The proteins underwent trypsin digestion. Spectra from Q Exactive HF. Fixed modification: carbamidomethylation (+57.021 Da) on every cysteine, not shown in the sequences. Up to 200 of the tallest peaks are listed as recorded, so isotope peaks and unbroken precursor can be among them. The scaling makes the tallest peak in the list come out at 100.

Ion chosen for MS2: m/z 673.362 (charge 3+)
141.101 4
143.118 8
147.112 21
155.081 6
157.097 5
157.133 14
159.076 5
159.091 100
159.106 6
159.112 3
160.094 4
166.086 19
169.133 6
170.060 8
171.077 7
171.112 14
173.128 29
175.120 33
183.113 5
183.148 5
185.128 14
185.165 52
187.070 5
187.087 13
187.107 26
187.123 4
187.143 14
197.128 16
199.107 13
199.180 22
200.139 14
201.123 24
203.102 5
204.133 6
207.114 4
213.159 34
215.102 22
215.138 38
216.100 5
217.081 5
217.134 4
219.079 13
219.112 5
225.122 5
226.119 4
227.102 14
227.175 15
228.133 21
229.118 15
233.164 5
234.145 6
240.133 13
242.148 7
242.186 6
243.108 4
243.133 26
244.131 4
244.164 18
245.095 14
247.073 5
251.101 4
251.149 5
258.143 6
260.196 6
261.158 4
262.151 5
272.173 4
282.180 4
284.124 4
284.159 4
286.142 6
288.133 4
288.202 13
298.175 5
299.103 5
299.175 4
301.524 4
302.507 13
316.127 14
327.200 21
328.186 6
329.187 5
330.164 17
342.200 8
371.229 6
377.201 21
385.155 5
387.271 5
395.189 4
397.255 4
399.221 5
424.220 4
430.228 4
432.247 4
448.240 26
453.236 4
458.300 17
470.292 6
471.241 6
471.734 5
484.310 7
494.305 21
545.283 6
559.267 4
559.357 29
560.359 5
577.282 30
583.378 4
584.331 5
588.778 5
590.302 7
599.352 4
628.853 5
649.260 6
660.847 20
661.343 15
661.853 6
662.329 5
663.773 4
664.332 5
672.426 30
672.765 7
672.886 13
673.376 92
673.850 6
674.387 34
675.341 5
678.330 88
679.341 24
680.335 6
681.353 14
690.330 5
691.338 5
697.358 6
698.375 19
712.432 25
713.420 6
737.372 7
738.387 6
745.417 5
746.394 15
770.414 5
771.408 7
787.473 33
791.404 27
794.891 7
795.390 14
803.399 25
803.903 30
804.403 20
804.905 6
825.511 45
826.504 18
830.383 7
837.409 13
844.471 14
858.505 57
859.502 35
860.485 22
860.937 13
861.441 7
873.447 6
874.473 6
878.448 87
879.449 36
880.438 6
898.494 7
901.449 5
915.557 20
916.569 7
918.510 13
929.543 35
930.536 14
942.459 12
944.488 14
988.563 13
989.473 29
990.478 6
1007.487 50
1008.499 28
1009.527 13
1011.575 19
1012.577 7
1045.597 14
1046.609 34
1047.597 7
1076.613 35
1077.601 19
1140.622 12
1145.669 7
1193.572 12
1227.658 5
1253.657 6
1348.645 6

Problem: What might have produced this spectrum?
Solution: VLNLSGNPM[Oxidation]FAADLTAVLR
Confidence: high

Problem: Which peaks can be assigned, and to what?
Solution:
| m/z | ion |
|---|---|
| 175.120 | y1 |
| 288.202 | y2 |
| 387.271 | y3 |
| 458.300 | y4 |
| 559.357 | y5 |
| 787.473 | y7 |
| 858.505 | y8 |
| 929.543 | y9 |
| 1076.613 | y10 |
| 660.847 | y12 2+ |
| 746.394 | y14 2+ |
| 213.159 | b2 |
| 327.200 | b3 |
| 584.331 | b6 |
| 698.375 | b7 |
| 942.459 | b9 |
| 628.853 | y12-CH4SO 2+ |
| 737.372 | y14-H2O 2+ |
| 681.353 | b7-NH3 |
| 185.165 | a2 |
| 240.133 | internal-LSG-H2O |
| 258.143 | internal-LSG |
| 330.164 | internal-DLT |
| 649.260 | internal-PM[Oxidation]FAAD |
| 560.359 | y5 isotope |
| 661.343 | y12 2+ isotope |
| 859.502 | y8 isotope |
Probable co-eluting peptide: IKEIVELWESLTEATEK, charge 3, m/z 673.36; its peaks: y1 147.112, b2 242.186, b3 371.229, y3 377.201, y4 448.240, b4 484.310, y5 577.282, b5 583.378, y6 678.330, b7 825.511, y8 878.448, y9 1007.487, b9 1140.622, y10 1193.572, b10 1227.658